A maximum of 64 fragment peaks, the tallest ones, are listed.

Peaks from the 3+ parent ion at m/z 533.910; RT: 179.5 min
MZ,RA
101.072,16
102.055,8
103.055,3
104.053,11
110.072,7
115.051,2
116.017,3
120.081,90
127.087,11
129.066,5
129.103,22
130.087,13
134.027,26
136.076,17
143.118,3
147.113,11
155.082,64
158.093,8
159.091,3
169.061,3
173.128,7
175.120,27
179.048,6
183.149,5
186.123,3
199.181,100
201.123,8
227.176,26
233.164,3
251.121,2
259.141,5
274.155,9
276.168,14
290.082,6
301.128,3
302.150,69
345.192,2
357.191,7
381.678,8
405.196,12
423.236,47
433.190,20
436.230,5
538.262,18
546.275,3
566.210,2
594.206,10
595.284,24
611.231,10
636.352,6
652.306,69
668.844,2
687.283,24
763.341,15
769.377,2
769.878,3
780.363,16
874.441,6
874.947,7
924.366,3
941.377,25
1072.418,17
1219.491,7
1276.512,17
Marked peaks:
y(1) +R	175.12
y(2) +T	276.17
y(3) +F	423.24
y(4) +D	538.26
y(5) +G	595.28
y(6) +G	652.31
y(8) +C(cam)Q(deam)	941.38
y(9) +M	1072.42
y(10) +F	1219.49
y(11) +G	1276.51
y(12)++ +P	687.28
b(2) +II	227.18
y(1)-NH3	158.09
y(2)-NH3	259.14
y(7)-H2O	763.34
a(2)	199.18
internal-GG	115.05
internal-PG-CO	127.09
internal-PG	155.08
internal-C(cam)Q(deam)	290.08
internal-PGF	302.15
internal-PGFM	433.19
immonium M	104.05
immonium F	120.08
Best hit: IIPGFMC(cam)Q(deam)GGDFTR 90%
Modified residues: carbamidomethylation on C7 and deamidation on Q8
Monoisotopic mass: 1598.7221 Da
Share of listed intensity explained: 71%
Backbone bonds with an ion: 11 of 13
Measured neutral mass: 1598.708 Da
Residues whose order the peaks leave open: C7-Q8

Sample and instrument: Sample: Homo sapiens. Recorded for this sample: material: cells; extract: HLA class I bound peptides (immunoprecipitation); fraction: SCX fraction 2. Method used for fragmentation: HCD.